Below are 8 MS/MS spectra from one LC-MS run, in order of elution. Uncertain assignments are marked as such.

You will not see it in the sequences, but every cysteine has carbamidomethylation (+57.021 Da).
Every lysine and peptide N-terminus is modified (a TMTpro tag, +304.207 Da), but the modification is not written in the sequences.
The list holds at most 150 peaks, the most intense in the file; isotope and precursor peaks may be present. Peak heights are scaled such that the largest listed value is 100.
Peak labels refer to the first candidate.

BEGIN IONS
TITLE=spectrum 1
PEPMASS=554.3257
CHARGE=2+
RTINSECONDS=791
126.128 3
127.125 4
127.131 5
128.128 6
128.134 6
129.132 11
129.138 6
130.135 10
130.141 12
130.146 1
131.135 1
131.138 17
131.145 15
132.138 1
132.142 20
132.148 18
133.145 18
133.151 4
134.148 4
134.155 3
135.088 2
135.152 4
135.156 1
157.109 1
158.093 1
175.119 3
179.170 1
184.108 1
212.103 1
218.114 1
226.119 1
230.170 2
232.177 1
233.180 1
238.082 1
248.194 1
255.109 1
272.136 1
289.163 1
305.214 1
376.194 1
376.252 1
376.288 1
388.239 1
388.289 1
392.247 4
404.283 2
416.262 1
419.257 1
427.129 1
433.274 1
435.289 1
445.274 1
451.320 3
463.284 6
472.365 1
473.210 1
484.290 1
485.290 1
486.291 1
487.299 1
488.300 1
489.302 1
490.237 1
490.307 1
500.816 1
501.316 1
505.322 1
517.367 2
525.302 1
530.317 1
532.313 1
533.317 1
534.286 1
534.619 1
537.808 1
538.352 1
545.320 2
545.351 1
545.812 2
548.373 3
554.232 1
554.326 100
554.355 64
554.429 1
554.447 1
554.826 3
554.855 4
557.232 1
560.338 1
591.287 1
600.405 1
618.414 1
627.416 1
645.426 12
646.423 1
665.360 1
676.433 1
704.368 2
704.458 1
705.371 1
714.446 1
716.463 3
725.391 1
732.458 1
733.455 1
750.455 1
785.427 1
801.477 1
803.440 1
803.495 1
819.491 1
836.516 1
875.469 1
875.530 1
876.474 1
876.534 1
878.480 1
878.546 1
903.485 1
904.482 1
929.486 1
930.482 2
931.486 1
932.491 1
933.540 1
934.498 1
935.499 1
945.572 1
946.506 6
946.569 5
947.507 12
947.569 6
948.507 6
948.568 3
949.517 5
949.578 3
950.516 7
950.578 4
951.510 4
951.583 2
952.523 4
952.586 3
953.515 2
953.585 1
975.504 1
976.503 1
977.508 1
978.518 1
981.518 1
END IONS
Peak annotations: y1 +R (175.119), y2 +N (289.163), y3 +S (376.194), y4 +N (490.237), y5 +T (591.287), y6 +L (704.368), b1 +V (404.283), b2 +L (517.367), b3 +T (618.414), b4 +N (732.458), b5 +S (819.491), b6 +N (933.540), y1-18 (157.109), y1-17 (158.093), y2-17 (272.136), y4-17 (473.210), b3-18 (600.405), b4-18 (714.446), b5-18 (801.477), a1 (376.288), a4 (704.458), parent-18(2+) (545.320), parent-17(2+) (545.812), parent(2+) (554.326), tag ion (305.214), reporter (126.128), reporter (127.125), reporter (127.131), reporter (128.128), reporter (128.134), reporter (129.132), reporter (129.138), reporter (130.135), reporter (130.141), reporter (130.146), reporter (131.135), reporter (131.138), reporter (131.145), reporter (132.138), reporter (132.142), reporter (132.148), reporter (133.145), reporter (133.151), reporter (134.148), reporter (134.155), reporter (135.152), reporter (135.156), y6 M+1 (705.371), b4 M+1 (733.455)
Potential peptides:
- VLTNSNR | 99%
Theoretical neutral mass: 1106.6369 Da
Order taken from the database: none

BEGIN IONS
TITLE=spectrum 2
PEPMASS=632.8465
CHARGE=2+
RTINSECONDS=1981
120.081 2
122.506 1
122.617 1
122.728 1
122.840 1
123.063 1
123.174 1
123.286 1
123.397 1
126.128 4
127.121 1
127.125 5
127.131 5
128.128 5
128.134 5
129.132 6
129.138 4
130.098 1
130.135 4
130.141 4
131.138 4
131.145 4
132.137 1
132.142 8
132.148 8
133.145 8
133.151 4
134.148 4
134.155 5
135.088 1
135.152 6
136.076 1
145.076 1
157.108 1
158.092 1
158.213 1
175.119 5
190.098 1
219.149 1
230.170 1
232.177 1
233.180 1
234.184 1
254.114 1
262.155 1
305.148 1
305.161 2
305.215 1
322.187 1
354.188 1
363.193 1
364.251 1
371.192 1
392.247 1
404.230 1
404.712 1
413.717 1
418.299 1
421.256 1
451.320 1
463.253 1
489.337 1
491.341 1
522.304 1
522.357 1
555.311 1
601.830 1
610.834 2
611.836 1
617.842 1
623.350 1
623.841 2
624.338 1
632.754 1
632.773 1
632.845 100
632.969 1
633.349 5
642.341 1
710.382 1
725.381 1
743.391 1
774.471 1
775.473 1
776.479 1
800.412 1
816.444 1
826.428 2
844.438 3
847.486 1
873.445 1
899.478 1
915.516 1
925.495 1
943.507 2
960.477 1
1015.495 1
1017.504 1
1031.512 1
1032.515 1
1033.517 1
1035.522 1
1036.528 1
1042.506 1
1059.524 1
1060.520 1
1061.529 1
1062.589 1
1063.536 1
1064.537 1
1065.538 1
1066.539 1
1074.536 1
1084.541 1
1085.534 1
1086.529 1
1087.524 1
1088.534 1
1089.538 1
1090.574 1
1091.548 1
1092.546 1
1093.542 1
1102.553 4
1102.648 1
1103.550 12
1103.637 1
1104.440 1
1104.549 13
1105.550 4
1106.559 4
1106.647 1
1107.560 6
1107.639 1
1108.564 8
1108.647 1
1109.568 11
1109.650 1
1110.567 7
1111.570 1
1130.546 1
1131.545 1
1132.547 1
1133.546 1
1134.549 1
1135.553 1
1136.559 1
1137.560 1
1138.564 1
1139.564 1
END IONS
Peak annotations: y1 +R (175.119), y2 +F (322.187), y3 +V (421.256), y4 +T (522.304), y5 +T (623.350), y6 +S (710.382), y7 +Y (873.445), b1 +S (392.247), b2 +Y (555.311), b3 +S (642.341), b4 +T (743.391), b5 +T (844.438), b6 +V (943.507), b7 +F (1090.574), y1-18 (157.108), y1-17 (158.092), y2-17 (305.161), y3-17 (404.230), b4-18 (725.381), b5-18 (826.428), b6-18 (925.495), a1 (364.251), a5 (816.444), a6 (915.516), parent-18(2+) (623.841), parent(2+) (632.845), immonium F (120.081), immonium Y (136.076), tag ion (305.215), reporter (126.128), reporter (127.121), reporter (127.125), reporter (127.131), reporter (128.128), reporter (128.134), reporter (129.132), reporter (129.138), reporter (130.135), reporter (130.141), reporter (131.138), reporter (131.145), reporter (132.137), reporter (132.142), reporter (132.148), reporter (133.145), reporter (133.151), reporter (134.148), reporter (134.155), reporter (135.152), parent-18(2+) M+1 (624.338), parent(2+) M+1 (633.349)
Potential peptides:
- SYSTTVFR | 99%
Theoretical neutral mass: 1263.6784 Da
Order taken from the database: none

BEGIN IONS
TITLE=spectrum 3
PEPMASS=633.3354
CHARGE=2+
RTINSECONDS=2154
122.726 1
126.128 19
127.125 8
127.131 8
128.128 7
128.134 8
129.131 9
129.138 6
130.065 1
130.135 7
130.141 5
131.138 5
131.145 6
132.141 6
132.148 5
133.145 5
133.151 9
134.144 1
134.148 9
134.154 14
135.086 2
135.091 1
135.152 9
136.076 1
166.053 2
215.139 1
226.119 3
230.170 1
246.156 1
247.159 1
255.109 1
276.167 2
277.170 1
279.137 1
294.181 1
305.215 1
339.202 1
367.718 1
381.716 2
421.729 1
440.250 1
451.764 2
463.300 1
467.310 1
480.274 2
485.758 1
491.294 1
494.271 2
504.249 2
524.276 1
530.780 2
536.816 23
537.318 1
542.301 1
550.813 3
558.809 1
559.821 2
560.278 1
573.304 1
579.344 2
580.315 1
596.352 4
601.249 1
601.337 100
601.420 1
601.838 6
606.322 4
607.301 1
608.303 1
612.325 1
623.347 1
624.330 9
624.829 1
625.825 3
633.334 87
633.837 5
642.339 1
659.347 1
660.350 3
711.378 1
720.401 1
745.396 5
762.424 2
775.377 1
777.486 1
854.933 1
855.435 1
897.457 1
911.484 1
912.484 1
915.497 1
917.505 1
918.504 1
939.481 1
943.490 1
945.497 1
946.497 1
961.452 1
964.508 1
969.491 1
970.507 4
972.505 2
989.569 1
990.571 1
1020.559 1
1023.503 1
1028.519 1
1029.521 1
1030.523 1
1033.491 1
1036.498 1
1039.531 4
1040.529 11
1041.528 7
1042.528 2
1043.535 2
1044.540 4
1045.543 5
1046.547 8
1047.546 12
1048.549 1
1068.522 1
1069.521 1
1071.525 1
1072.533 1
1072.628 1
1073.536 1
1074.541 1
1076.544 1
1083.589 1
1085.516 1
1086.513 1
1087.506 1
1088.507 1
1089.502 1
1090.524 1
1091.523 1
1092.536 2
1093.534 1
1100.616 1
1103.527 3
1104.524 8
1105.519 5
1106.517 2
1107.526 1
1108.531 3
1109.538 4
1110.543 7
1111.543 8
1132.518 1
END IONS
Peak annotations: y1 +M[Oxidation] (166.053), y2 +I (279.137), y4 +PQ (504.249), y5 +R (660.350), y6 +D (775.377), b1 +W (491.294), b2 +D (606.322), b3 +R (762.424), b5(2+) +PQ (494.271), b6 +I (1100.616), b6(2+) (550.813), y2-64 (215.139), y4-64 (440.250), y5-64 (596.352), y6-64 (711.378), b3-17 (745.396), b4-17(2+) (421.729), b5-17 (970.507), b5-17(2+) (485.758), b6-17 (1083.589), b6-17(2+) (542.301), a1 (463.300), a6 (1072.628), parent-64(2+) (601.337), parent-18(2+) (624.330), parent(2+) (633.334), tag ion (305.215), reporter (126.128), reporter (127.125), reporter (127.131), reporter (128.128), reporter (128.134), reporter (129.131), reporter (129.138), reporter (130.135), reporter (130.141), reporter (131.138), reporter (131.145), reporter (132.141), reporter (132.148), reporter (133.145), reporter (133.151), reporter (134.144), reporter (134.148), reporter (134.154), reporter (135.152), parent-64(2+) M+1 (601.838), parent-18(2+) M+1 (624.829), parent(2+) M+1 (633.837)
Potential peptides:
- WDRPQIM[Oxidation] | 65%

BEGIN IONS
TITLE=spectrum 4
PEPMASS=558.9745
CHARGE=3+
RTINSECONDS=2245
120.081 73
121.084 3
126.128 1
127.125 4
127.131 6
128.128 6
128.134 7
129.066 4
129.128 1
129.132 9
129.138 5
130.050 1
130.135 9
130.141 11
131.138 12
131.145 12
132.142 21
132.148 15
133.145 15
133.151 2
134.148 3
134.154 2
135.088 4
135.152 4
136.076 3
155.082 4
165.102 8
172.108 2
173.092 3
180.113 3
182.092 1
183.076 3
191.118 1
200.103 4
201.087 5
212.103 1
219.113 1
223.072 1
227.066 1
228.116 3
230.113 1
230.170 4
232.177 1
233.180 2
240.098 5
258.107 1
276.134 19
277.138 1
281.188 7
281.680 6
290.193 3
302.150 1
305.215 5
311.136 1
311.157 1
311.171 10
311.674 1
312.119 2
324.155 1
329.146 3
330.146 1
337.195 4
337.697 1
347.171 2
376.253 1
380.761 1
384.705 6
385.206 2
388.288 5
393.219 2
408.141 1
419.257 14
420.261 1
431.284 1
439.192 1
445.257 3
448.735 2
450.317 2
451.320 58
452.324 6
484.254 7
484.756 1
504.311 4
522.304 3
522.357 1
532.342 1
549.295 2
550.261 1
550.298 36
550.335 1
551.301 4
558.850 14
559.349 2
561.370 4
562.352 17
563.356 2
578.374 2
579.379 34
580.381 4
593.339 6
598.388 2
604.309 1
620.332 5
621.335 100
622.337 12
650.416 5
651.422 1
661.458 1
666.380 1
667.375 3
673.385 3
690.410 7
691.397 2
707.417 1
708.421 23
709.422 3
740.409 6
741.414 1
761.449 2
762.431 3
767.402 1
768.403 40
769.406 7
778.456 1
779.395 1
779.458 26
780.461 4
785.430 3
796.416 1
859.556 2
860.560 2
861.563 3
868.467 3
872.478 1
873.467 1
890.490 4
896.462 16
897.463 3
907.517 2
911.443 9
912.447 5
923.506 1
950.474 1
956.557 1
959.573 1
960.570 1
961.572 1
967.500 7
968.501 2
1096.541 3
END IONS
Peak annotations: y1 +K (451.320), y2 +Q (579.379), y2(2+) (290.193), y3 +E (708.421), y4 +A (779.458), y5 +Q (907.517), b1 +N (419.257), b2 +M (550.298), b3 +A (621.335), b4 +F (768.403), b5 +Q (896.462), b6 +A (967.500), b7 +E (1096.541), y2-18 (561.370), y2-17 (562.352), y2-17(2+) (281.680), y3-18 (690.410), y3-17 (691.397), y4-18 (761.449), y4-17 (762.431), y5-17 (890.490), y5-18(2+) (445.257), b3-17 (604.309), b6-17 (950.474), a2 (522.304), a3 (593.339), a4 (740.409), a5 (868.467), int(QA-28) (172.108), int(AE-28) (173.092), int(AE-18) (183.076), int(AF-28) (191.118), int(QA) (200.103), int(AE) (201.087), int(AF) (219.113), int(EQ-28) (230.113), int(EQ-18) (240.098), int(EQ) (258.107), int(FQ) (276.134), int(QAE-18) (311.136), int(QAE) (329.146), int(AFQ) (347.171), immonium F (120.081), tag ion (305.215), reporter (126.128), reporter (127.125), reporter (127.131), reporter (128.128), reporter (128.134), reporter (129.128), reporter (129.132), reporter (129.138), reporter (130.135), reporter (130.141), reporter (131.138), reporter (131.145), reporter (132.142), reporter (132.148), reporter (133.145), reporter (133.151), reporter (134.148), reporter (134.154), reporter (135.152), immonium F M+1 (121.084), int(FQ) M+1 (277.138), int(QAE) M+1 (330.146), b1 M+1 (420.261), y1 M+1 (452.324), b2 M+1 (551.301), y2-17 M+1 (563.356), y2 M+1 (580.381), b3 M+1 (622.337), y3 M+1 (709.422), a4 M+1 (741.414), b4 M+1 (769.406), y4 M+1 (780.461), b5 M+1 (897.463), b6 M+1 (968.501)
Potential peptides:
- NMAFQAEQK | 99%
Theoretical neutral mass: 1673.9056 Da
Order taken from the database: none

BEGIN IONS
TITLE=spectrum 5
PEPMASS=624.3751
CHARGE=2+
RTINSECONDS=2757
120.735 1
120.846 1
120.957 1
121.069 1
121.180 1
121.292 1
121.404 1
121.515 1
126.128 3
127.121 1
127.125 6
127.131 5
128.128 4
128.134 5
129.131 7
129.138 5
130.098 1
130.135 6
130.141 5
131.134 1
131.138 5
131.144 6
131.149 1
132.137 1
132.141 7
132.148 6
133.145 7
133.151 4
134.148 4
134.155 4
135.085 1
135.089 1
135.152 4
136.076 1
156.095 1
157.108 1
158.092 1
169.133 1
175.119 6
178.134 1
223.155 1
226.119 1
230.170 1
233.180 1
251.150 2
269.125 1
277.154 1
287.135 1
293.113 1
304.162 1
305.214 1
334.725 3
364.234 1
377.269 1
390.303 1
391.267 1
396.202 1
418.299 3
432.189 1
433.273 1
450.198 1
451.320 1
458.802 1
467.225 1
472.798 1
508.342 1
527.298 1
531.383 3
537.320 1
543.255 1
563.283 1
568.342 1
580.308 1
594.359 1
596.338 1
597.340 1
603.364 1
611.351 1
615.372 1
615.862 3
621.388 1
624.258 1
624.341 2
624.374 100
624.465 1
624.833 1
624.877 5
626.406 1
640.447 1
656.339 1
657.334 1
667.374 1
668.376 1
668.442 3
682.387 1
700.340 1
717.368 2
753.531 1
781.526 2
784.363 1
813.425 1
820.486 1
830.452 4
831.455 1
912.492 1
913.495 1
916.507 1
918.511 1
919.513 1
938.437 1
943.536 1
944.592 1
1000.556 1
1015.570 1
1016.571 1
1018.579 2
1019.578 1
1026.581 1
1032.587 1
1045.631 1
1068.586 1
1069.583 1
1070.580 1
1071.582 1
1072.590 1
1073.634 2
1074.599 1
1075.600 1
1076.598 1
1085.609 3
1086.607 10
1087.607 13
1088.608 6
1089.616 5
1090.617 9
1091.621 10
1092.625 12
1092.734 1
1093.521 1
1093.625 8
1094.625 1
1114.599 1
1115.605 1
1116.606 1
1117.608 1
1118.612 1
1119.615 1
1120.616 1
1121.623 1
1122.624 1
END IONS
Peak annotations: y1 +R (175.119), y2 +E (304.162), y3 +Y (467.225), y4 +L (580.308), y5 +H (717.368), y6 +L (830.452), b1 +I (418.299), b2 +L (531.383), b3 +H (668.442), b4 +L (781.526), b4(2+) (391.267), b5 +Y (944.592), b5(2+) (472.798), b6 +E (1073.634), b6(2+) (537.320), y1-18 (157.108), y1-17 (158.092), y2-17 (287.135), y3-17 (450.198), y4-17 (563.283), y5-17 (700.340), y6-17 (813.425), a1 (390.303), a3 (640.447), a4 (753.531), a6 (1045.631), parent-18(2+) (615.372), parent-17(2+) (615.862), parent(2+) (624.374), int(LHL) (364.234), int(LHLY) (527.298), int(HLYE) (543.255), immonium Y (136.076), tag ion (305.214), reporter (126.128), reporter (127.121), reporter (127.125), reporter (127.131), reporter (128.128), reporter (128.134), reporter (129.131), reporter (129.138), reporter (130.135), reporter (130.141), reporter (131.134), reporter (131.138), reporter (131.144), reporter (131.149), reporter (132.137), reporter (132.141), reporter (132.148), reporter (133.145), reporter (133.151), reporter (134.148), reporter (134.155), reporter (135.152), parent(2+) M+1 (624.877), y6 M+1 (831.455)
Potential peptides:
- ILHLYER | 99%
Theoretical neutral mass: 1246.7358 Da
Order taken from the database: none

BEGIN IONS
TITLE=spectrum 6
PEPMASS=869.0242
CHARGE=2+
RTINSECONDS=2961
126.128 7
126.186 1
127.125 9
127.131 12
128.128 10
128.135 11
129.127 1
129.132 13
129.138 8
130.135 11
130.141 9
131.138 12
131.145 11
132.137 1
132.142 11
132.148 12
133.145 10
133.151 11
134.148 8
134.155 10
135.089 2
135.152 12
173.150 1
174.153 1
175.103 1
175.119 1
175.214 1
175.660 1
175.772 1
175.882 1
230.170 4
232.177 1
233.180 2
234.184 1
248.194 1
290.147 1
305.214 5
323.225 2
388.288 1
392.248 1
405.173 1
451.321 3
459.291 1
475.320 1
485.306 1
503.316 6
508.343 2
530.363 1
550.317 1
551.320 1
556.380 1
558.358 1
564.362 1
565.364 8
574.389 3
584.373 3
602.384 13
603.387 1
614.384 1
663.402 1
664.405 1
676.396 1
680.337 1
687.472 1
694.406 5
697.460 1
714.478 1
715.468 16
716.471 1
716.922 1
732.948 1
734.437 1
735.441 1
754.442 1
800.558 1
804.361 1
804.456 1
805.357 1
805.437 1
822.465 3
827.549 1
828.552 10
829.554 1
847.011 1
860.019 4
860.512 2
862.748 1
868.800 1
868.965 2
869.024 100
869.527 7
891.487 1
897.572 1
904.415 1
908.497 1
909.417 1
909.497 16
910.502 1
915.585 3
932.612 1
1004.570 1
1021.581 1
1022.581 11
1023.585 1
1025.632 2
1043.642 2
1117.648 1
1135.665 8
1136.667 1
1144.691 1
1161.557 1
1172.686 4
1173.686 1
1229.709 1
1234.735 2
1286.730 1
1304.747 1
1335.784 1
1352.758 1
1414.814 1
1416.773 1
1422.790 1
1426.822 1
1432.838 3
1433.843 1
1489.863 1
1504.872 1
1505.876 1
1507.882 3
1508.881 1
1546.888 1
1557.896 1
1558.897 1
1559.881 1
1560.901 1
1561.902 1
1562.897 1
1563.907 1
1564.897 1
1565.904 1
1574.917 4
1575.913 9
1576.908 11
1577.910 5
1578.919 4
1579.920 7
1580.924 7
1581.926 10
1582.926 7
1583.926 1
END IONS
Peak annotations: y1 +K (451.321), y2 +G (508.343), y3 +G (565.364), y4 +E (694.406), y5 +Q (822.465), y6 +S (909.497), y7 +I (1022.581), y8 +I (1135.665), y9 +V (1234.735), y10 +T (1335.784), b2 +PT (503.316), b3 +V (602.384), b4 +I (715.468), b5 +I (828.552), b6 +S (915.585), b7 +Q (1043.642), b8 +E (1172.686), b9 +G (1229.709), b10 +G (1286.730), y4-18 (676.396), y5-18 (804.456), y5-17 (805.437), y6-18 (891.487), y7-18 (1004.570), y8-18 (1117.648), b2-18 (485.306), b3-18 (584.373), b4-18 (697.460), b6-18 (897.572), b7-18 (1025.632), a2 (475.320), a3 (574.389), a4 (687.472), a5 (800.558), a8 (1144.691), parent-18(2+) (860.019), parent(2+) (869.024), tag ion (305.214), reporter (126.128), reporter (127.125), reporter (127.131), reporter (128.128), reporter (128.135), reporter (129.127), reporter (129.132), reporter (129.138), reporter (130.135), reporter (130.141), reporter (131.138), reporter (131.145), reporter (132.137), reporter (132.142), reporter (132.148), reporter (133.145), reporter (133.151), reporter (134.148), reporter (134.155), reporter (135.152), b3 M+1 (603.387), b4 M+1 (716.471), b5 M+1 (829.554), parent(2+) M+1 (869.527), y6 M+1 (910.502), y7 M+1 (1023.585), y8 M+1 (1136.667), b8 M+1 (1173.686)
Potential peptides:
- PTVIISQEGGK | 99%
Theoretical neutral mass: 1736.0329 Da
Order taken from the database: none

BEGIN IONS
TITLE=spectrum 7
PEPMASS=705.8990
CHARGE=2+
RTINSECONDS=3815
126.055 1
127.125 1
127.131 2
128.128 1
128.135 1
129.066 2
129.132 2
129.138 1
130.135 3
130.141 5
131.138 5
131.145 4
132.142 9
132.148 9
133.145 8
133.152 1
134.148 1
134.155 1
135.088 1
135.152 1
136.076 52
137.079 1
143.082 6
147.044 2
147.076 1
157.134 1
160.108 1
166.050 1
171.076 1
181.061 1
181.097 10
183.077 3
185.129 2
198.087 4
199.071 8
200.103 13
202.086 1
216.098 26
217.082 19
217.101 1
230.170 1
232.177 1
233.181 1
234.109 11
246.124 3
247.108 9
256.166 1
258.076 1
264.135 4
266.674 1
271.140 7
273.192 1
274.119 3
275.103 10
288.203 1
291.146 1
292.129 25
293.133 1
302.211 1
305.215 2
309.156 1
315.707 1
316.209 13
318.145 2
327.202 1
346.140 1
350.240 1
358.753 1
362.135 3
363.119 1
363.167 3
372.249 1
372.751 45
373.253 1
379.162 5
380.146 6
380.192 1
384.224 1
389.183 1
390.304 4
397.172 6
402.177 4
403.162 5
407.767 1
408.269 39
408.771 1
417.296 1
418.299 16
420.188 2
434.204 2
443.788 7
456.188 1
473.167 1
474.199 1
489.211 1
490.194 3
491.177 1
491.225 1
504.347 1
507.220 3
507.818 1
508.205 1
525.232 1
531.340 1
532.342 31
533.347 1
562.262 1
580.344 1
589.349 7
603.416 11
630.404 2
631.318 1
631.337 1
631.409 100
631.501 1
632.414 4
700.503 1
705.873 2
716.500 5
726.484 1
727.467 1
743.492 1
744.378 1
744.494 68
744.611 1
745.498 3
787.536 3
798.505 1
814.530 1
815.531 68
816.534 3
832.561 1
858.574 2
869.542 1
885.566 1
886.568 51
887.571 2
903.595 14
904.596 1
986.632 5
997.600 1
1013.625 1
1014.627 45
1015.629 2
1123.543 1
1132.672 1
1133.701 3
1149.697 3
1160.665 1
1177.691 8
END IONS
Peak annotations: y2 +QS (234.109), y3 +Y (397.172), y4 +Q (525.232), b1 +I (418.299), b2 +N (532.342), b3 +V (631.409), b4 +L (744.494), b5 +A (815.531), b6 +A (886.568), b7 +Q (1014.627), b8 +Y (1177.691), y2-18 (216.098), y2-17 (217.082), y3-18 (379.162), y3-17 (380.146), y4-18 (507.220), y4-17 (508.205), b4-18 (726.484), b4-17 (727.467), b5-17 (798.505), b6-17 (869.542), b7-17 (997.600), b8-17 (1160.665), a1 (390.304), a2 (504.347), a3 (603.416), a4 (716.500), a5 (787.536), a6 (858.574), a7 (986.632), a8 (1149.697), int(AA) (143.082), int(LA-28) (157.134), int(LA) (185.129), int(AQ) (200.103), int(LAA) (256.166), int(QY-28) (264.135), int(AAQ) (271.140), int(QY) (292.129), int(NVL) (327.202), int(AQY) (363.167), int(LAAQ) (384.224), int(QYQ) (420.188), int(AAQY) (434.204), int(AQYQ) (491.225), immonium Y (136.076), tag ion (305.215), reporter (127.125), reporter (127.131), reporter (128.128), reporter (128.135), reporter (129.132), reporter (129.138), reporter (130.135), reporter (130.141), reporter (131.138), reporter (131.145), reporter (132.142), reporter (132.148), reporter (133.145), reporter (133.152), reporter (134.148), reporter (134.155), reporter (135.152), immonium Y M+1 (137.079), y2-18 M+1 (217.101), int(QY) M+1 (293.133), b2 M+1 (533.347), b3 M+1 (632.414), b4 M+1 (745.498), b5 M+1 (816.534), b6 M+1 (887.571), b7 M+1 (1015.629)
Potential peptides:
- INVLAAQYQS | 99%
Theoretical neutral mass: 1409.7839 Da
Order taken from the database: Q9-S10

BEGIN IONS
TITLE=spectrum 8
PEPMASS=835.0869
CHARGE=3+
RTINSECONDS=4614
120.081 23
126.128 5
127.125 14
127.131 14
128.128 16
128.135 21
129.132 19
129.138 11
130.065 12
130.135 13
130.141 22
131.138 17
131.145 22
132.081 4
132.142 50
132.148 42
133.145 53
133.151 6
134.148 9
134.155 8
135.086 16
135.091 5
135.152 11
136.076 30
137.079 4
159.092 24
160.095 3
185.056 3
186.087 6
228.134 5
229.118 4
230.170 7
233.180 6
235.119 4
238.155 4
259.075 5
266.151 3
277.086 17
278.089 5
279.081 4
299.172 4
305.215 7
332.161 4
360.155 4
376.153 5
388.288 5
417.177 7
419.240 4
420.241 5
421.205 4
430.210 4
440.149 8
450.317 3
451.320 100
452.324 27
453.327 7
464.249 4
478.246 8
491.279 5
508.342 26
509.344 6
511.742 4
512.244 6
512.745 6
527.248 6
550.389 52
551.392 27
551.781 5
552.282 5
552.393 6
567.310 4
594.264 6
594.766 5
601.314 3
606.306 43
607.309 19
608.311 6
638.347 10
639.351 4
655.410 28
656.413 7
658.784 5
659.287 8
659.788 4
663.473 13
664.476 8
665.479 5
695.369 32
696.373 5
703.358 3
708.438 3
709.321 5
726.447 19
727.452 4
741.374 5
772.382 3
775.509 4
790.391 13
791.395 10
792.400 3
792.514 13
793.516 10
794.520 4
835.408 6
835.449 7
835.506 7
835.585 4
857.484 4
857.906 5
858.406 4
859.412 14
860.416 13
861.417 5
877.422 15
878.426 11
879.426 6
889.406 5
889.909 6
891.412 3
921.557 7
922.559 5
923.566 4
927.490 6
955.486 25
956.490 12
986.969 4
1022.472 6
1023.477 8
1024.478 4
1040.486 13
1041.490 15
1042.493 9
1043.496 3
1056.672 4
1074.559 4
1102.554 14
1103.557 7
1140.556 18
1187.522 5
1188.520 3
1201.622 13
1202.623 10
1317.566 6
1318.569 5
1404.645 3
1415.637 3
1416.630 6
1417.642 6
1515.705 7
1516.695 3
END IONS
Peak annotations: y1 +K (451.320), y2 +G (508.342), y3 +F (655.410), y4 +A (726.447), y5 +M (857.484), b1 +D (420.241), b2 +F (567.310), b3 +A (638.347), b4 +G (695.369), b6 +PY (955.486), b7 +F (1102.554), b8 +V (1201.622), y4-18 (708.438), a6 (927.490), a7 (1074.559), immonium F (120.081), immonium Y (136.076), tag ion (305.215), reporter (126.128), reporter (127.125), reporter (127.131), reporter (128.128), reporter (128.135), reporter (129.132), reporter (129.138), reporter (130.135), reporter (130.141), reporter (131.138), reporter (131.145), reporter (132.142), reporter (132.148), reporter (133.145), reporter (133.151), reporter (134.148), reporter (134.155), reporter (135.152), immonium Y M+1 (137.079), y1 M+1 (452.324), y1 M+2 (453.327), y2 M+1 (509.344), b3 M+1 (639.351), y3 M+1 (656.413), b4 M+1 (696.373), y4 M+1 (727.452), b6 M+1 (956.490), b7 M+1 (1103.557), b8 M+1 (1202.623)
Potential peptides:
- DFAGPYFVSEDNMAFGK | 99%
Theoretical neutral mass: 2502.2386 Da
Order taken from the database: P5-Y6, S9-N12

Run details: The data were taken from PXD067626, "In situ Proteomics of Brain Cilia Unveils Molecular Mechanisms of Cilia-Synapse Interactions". The sample was taken from Mus musculus. Recorded for this sample: extract: streptavidin-enriched biotinylated proteins; fraction: fraction 7. Protein digestion was performed with trypsin. Acquired with HCD fragmentation.